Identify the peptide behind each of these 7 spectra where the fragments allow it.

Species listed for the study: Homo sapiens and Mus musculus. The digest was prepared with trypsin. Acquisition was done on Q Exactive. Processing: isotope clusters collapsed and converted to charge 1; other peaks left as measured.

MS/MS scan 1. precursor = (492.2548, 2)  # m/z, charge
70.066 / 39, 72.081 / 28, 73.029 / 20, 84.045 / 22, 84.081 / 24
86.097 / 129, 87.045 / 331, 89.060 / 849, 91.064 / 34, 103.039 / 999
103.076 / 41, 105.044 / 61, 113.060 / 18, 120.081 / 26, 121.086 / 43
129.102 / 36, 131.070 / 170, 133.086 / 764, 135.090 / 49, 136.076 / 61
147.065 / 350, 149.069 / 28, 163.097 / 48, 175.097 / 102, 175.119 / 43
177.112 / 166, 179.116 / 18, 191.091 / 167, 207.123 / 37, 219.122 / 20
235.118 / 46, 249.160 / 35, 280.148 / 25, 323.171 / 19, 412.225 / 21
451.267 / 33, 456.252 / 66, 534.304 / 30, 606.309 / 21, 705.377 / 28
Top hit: QGSLM(+15.99)LYR (medium, 80%)
Annotated peaks: 175.119 y1 | 451.267 y3 | 534.304 y4-CH4SO | 84.045 Imm-Q-NH3 | 86.097 Imm-L/I | 136.076 Imm-Y

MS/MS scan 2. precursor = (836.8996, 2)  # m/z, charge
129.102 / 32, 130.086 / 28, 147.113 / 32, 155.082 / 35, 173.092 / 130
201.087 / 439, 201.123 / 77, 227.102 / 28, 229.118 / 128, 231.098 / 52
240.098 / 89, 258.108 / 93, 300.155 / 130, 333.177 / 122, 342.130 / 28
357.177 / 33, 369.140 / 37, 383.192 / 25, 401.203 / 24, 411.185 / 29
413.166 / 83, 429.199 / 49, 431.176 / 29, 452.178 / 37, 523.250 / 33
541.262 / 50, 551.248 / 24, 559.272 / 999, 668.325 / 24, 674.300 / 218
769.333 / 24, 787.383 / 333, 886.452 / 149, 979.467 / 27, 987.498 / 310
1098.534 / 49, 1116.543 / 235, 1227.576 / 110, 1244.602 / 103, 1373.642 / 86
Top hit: AEVEQETVLDPEGEK (high, 99%)
Mass error: +0.4 ppm
Matched intensity: 94%
Bonds covered: 11 of 14
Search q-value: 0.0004
From protein: Probable RNA-binding protein 19 (Rbm19, Q8R3C6)
Annotated peaks: 147.113 y1 | 333.177 y3 | 559.272 y5 | 674.300 y6 | 787.383 y7 | 886.452 y8 | 987.498 y9 | 1116.543 y10 | 1244.602 y11 | 1373.642 y12 | 201.087 b2 | 300.155 b3 | 429.199 b4 | 129.102 y1-H2O | 130.086 y1-NH3 | 541.262 y5-H2O | 1098.534 y10-H2O | 1227.576 y11-NH3 | 411.185 b4-H2O | 769.333 b7-H2O | 173.092 a2 | 401.203 a4 | 201.123 int(TV) | 227.102 int(PE) | 229.118 int(EV) | 231.098 int(ET) | 240.098 int(EQ-H2O) | 258.108 int(EQ) | 342.130 int(DPE) | 357.177 int(VEQ) | 413.166 int(PEGE)

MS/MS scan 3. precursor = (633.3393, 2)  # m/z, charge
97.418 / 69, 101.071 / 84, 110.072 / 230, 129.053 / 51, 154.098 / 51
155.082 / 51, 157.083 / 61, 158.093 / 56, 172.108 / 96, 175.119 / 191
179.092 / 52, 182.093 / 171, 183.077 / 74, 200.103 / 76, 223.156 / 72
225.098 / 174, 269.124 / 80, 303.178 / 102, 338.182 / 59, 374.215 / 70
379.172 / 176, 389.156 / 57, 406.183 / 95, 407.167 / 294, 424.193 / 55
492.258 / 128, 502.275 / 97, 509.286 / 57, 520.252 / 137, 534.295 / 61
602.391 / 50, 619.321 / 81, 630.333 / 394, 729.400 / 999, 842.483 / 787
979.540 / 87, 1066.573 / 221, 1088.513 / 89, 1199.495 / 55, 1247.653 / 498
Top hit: QASHIVQQAQR (high, 99%)
Mass error: +0.3 ppm
Matched intensity: 75%
Bonds covered: 9 of 10
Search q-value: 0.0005
From protein: Pleckstrin homology-like domain family B member 2 (Phldb2, Q8K1N2)
Annotated peaks: 175.119 y1 | 303.178 y2 | 374.215 y3 | 502.275 y4 | 630.333 y5 | 729.400 y6 | 842.483 y7 | 979.540 y8 | 1066.573 y9 | 200.103 b2 | 424.193 b4 | 158.093 y1-NH3 | 182.093 b2-H2O | 183.077 b2-NH3 | 269.124 b3-H2O | 406.183 b4-H2O | 407.167 b4-NH3 | 520.252 b5-NH3 | 619.321 b6-NH3 | 101.071 a1 | 172.108 a2 | 225.098 int(SH) | 338.182 int(SHI) | 110.072 Imm-H

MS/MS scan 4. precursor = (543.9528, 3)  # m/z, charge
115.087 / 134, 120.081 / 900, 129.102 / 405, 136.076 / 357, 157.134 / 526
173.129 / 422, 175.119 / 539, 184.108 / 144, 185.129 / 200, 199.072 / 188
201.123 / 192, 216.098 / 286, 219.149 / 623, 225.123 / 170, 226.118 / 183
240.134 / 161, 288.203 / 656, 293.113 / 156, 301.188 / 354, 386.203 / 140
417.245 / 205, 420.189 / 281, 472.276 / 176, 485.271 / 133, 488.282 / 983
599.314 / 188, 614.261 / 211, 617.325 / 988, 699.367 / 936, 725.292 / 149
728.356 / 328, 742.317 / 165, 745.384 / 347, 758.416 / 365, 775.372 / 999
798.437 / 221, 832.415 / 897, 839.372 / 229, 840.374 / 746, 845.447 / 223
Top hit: AIEKGEAVSQEAELR (high, 99%)
Mass error: -0.2 ppm
Matched intensity: 46%
Bonds covered: 9 of 14
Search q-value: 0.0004
From protein: Filamin-A-interacting protein 1 (Filip1, Q9CS72)
Annotated peaks: 175.119 y1 | 288.203 y2 | 417.245 y3 | 488.282 y4 | 617.325 y5 | 745.384 y6 | 832.415 y7 | 185.129 b2 | 699.367 b7 | 798.437 b8 | 599.314 y5-H2O | 157.134 a2 | 216.098 int(SQ) | 386.203 int(KGEA)

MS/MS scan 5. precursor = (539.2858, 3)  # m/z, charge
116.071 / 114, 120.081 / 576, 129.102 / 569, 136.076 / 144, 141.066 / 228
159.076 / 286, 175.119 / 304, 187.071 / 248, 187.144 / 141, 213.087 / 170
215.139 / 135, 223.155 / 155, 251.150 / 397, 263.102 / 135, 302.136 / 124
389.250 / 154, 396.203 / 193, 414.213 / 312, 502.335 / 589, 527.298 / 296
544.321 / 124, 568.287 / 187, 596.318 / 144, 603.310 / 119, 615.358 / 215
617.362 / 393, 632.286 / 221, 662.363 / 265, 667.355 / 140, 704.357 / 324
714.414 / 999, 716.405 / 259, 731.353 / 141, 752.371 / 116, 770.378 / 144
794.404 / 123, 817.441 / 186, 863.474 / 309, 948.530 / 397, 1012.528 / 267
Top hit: HLYISSSNPDLITR (high, 99%)
Mass error: -0.6 ppm
Matched intensity: 45%
Bonds covered: 8 of 13
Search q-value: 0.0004
Annotated peaks: 175.119 y1 | 389.250 y3 | 502.335 y4 | 617.362 y5 | 714.414 y6 | 251.150 b2 | 414.213 b3 | 527.298 b4 | 396.203 b3-H2O | 596.318 b5-H2O | 770.378 b7-H2O | 223.155 a2 | 187.144 int(IT-CO) | 213.087 int(PD) | 215.139 int(IT) | 136.076 Imm-Y

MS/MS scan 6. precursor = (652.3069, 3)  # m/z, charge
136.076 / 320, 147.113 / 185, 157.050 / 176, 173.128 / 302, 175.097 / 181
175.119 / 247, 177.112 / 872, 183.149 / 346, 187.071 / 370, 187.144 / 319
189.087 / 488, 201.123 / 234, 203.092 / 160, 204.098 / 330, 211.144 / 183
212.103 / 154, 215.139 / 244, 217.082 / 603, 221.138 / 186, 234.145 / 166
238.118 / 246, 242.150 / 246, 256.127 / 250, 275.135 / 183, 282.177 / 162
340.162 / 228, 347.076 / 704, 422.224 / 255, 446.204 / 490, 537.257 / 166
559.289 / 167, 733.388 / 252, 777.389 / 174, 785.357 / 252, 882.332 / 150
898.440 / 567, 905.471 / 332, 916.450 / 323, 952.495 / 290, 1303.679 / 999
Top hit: SELQSFLEHM(+15.99)TVDTSSK (fairly high, 90%)
Mass error: -0.1 ppm
Matched intensity: 15%
Bonds covered: 5 of 16
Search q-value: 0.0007
From protein: Gem (Nuclear organelle) associated protein 4 (Gemin4, Q6P6L6)
Annotated peaks: 147.113 y1 | 234.145 y2 | 422.224 y4 | 537.257 y5 | 217.082 b2 | 189.087 a2

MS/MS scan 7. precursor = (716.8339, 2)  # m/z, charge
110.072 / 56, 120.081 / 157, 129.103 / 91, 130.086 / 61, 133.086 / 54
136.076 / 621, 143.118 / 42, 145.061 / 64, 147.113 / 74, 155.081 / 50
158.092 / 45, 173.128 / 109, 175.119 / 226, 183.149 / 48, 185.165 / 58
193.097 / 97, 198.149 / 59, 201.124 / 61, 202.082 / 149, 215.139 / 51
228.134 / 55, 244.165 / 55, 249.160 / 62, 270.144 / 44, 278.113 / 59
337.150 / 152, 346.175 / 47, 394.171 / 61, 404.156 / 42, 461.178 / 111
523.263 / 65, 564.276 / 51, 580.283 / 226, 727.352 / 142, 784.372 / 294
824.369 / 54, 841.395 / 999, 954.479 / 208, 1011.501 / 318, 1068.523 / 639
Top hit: NEPTENRLGC(+57.02)SR (fairly high, 90%)
Mass error: +0.5 ppm
Matched intensity: 32%
Bonds covered: 4 of 11
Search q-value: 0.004
From protein: Adiponectin receptor protein 2 (ADIPOR2, Q86V24)
Annotated peaks: 175.119 y1 | 841.395 b7 | 954.479 b8 | 1011.501 b9 | 158.092 y1-NH3 | 824.369 b7-NH3